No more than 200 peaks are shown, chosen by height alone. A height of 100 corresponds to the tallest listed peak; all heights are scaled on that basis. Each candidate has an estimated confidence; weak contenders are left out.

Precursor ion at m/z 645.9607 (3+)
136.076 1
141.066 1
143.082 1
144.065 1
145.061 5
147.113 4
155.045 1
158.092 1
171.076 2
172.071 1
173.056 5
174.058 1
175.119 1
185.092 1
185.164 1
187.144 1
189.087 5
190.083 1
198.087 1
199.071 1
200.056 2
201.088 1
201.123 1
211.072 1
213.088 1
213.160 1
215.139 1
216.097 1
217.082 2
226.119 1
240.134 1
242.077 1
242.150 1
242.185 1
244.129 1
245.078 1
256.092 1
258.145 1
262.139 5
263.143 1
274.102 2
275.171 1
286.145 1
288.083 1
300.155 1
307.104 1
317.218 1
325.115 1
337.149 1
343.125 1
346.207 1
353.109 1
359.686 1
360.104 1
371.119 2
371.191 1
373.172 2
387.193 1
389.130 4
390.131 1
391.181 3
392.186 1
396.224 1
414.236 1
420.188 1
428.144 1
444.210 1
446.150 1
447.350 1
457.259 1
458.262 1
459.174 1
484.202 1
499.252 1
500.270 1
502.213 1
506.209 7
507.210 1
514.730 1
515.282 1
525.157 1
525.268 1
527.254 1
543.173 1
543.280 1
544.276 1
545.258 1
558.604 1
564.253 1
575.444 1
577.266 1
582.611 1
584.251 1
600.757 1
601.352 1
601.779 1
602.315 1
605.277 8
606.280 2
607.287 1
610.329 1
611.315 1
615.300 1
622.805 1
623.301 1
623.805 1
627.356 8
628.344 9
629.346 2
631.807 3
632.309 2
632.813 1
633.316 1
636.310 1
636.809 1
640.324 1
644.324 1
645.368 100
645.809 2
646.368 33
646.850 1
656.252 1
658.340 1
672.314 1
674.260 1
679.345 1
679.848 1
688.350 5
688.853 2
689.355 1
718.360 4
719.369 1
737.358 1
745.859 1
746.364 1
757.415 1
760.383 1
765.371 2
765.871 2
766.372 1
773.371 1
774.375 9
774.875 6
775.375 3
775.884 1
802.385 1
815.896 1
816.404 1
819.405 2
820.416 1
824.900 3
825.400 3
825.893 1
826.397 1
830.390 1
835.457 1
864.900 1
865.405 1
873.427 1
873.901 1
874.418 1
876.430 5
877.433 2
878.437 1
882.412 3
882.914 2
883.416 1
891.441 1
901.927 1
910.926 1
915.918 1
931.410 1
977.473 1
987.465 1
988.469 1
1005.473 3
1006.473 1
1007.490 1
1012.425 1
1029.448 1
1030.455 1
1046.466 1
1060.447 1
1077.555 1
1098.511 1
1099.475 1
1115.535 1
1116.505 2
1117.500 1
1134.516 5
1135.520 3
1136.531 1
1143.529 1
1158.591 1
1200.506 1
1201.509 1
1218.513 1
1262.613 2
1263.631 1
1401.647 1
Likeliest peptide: DGN(+0.98)TGDIKEEGTLVDEDK (0.99)
Modified residues: deamidation on N3
Elemental formula: C78H126N20O37
Precursor error: +0.5 ppm
Share of listed intensity explained: 45%
Backbone bonds with an ion: 17 of 17
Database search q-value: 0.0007
Order not shown by the fragments: none
Ion assignments:
a2+: 145.061
y1+: 147.113
b2-H2O+: 155.045
b2+: 173.056
b2+ M+1: 174.058
int LV-CO: 185.164
int TL-CO: 187.144
int N(+0.98)T-CO: 189.087
int N(+0.98)T-H2O: 199.071
int LV: 213.160
int TL: 215.139
int N(+0.98)T: 217.082
int KE-H2O: 240.134
int IK: 242.185
y2-H2O+: 244.129
int DE: 245.078
int GN(+0.98)T-H2O: 256.092
int KE: 258.145
y2+: 262.139
y2+ M+1: 263.143
int GN(+0.98)T: 274.102
b3+: 288.083
y6++: 359.686
int DED: 360.104
b4-H2O+: 371.119
y3-H2O+: 373.172
b4+: 389.130
b4+ M+1: 390.131
y3+: 391.181
y3+ M+1: 392.186
int GDIK: 414.236
b5-H2O+: 428.144
int KEEG: 444.210
b5+: 446.150
int VDED: 459.174
int IKEE: 500.270
y4+: 506.209
y4+ M+1: 507.210
b6-H2O+: 543.173
b12-H2O++: 600.757
y5+: 605.277
y5+ M+1: 606.280
y5+ M+2: 607.287
y11-H2O++: 622.805
y11-NH3++: 623.301
y11-NH3++ M+1: 623.805
y11++: 631.807
y11++ M+1: 632.309
y11++ M+2: 632.813
y11++ M+3: 633.316
b7-H2O+: 656.252
b7+: 674.260
y12-H2O++: 679.345
y12-H2O++ M+1: 679.848
y12++: 688.350
y12++ M+1: 688.853
y12++ M+2: 689.355
y6+: 718.360
y6+ M+1: 719.369
y13-NH3++: 737.358
y13++: 745.859
y13++ M+1: 746.364
y14-H2O++: 765.371
y14-H2O++ M+1: 765.871
y14-H2O++ M+2: 766.372
y14++: 774.375
y14++ M+1: 774.875
y14++ M+2: 775.375
y7-NH3+: 802.385
y15-H2O++: 815.896
y15-H2O++ M+1: 816.404
y7+: 819.405
y15++: 824.900
y15++ M+1: 825.400
y16-NH3++: 873.901
y8+: 876.430
y8+ M+1: 877.433
y8+ M+2: 878.437
y16++: 882.412
y16++ M+1: 882.914
y16++ M+2: 883.416
y17++: 910.926
y9-H2O+: 987.465
y9-H2O+ M+1: 988.469
y9+: 1005.473
y9+ M+1: 1006.473
b10+: 1060.447
y10-H2O+: 1116.505
y10-H2O+ M+1: 1117.500
y10+: 1134.516
y10+ M+1: 1135.520
y10+ M+2: 1136.531
b12-H2O+: 1200.506
b12-H2O+ M+1: 1201.509
b12+: 1218.513
y11+: 1262.613

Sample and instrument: Material from Arabidopsis thaliana was analysed. Sample conditions: material: seedling nuclei; time: 10 days old; genotype: DEK3 T313A-GFP (phospho-null); treatment: GFP immunoprecipitation; extract: anti-GFP pull-down of cross-linked nuclear extract. Protein cleavage by trypsin. The instrument in this experiment was Q Exactive; ions were fragmented by HCD.